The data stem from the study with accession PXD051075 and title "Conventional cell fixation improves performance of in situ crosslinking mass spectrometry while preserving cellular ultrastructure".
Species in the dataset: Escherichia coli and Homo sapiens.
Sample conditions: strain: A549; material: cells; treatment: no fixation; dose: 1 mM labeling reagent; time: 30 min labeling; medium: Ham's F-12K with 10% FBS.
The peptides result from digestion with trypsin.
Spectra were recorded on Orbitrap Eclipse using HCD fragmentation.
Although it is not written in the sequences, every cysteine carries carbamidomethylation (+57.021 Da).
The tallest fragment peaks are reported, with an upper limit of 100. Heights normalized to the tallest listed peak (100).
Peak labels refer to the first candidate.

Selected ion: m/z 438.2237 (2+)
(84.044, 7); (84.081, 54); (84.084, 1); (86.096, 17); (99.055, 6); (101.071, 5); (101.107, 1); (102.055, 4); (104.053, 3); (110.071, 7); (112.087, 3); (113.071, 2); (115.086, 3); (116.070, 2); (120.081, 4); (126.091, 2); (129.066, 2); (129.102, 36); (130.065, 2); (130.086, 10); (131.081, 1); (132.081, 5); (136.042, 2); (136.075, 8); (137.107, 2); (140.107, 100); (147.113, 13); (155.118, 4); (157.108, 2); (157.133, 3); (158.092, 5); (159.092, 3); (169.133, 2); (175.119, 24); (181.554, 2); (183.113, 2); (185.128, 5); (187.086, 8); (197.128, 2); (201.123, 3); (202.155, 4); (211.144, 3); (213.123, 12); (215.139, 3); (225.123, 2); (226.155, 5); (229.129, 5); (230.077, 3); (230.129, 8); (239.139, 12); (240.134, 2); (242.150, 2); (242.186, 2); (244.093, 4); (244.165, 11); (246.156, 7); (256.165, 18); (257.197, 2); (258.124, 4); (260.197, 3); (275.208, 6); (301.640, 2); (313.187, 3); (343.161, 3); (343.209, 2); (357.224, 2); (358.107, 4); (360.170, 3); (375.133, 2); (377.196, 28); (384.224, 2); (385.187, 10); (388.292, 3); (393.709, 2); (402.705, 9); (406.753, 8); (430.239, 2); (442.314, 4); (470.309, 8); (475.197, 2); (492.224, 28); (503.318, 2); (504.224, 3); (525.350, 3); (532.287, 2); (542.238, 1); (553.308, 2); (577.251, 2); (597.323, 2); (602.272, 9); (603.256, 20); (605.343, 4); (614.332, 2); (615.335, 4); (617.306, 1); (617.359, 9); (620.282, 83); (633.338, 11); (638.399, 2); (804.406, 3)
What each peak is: {"175.119": "y1 +R", "246.156": "y2 +A", "377.196": "y3 +M", "492.224": "y4 +D", "620.282": "y5 +Q", "804.406": "y6 +K(+56.03)", "402.705": "y6++", "256.165": "b2 +AK(+56.03)", "384.224": "b3 +Q", "157.108": "y1-H2O", "158.092": "y1-NH3", "229.129": "y2-NH3", "360.170": "y3-NH3", "475.197": "y4-NH3", "602.272": "y5-H2O", "603.256": "y5-NH3", "301.640": "y5-H2O++", "239.139": "b2-NH3", "375.133": "QDM internal", "84.044": "immonium Q-NH3", "101.071": "immonium Q", "104.053": "immonium M", "112.087": "immonium R-NH3"}
Peptide call: AK(+56.03)QDMAR
Confidence in the match: very likely
Could also be: nothing close
Modifications: propionylation on K2
Molecular formula: C35H62N12O12S
Theoretical neutral mass: 874.4331 Da
Precursor error: -0.3 ppm
Intensity explained: 36%
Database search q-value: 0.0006
Residues the ladder does not order: none